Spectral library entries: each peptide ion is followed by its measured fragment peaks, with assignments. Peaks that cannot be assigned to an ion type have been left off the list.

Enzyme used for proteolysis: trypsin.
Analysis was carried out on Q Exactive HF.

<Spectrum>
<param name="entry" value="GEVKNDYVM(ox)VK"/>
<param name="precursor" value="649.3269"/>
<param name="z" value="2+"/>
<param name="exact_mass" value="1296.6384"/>
<Mz>129.102 130.086 136.075 147.113 159.077 187.071 228.170 246.182 258.146 329.219 393.139 393.215 428.288 492.209 492.287 591.348 643.298 706.375 770.374 806.362 820.419 884.417 905.430 948.511</Mz>
<i>100.0 17.5 18.0 16.0 11.7 20.6 9.8 9.2 4.0 10.7 10.2 10.2 5.9 4.4 3.9 4.9 3.2 4.2 5.9 5.6 15.4 6.4 3.0 7.8</i>
<ion>"y1-H2O" "y1-NH3" "imm(Y)" "y1" "a2" "b2" "y2-H2O" "y2" "a3" "y3-CH4SO" "int. NDY" "y3" "y4-CH4SO" "int. NDYV" "y4" "y5-CH4SO" "b6" "y6-CH4SO" "y6" "b7" "y7-CH4SO" "y7" "b8" "y8-CH4SO"</ion>
</Spectrum>
ID confidence: very strong, 99%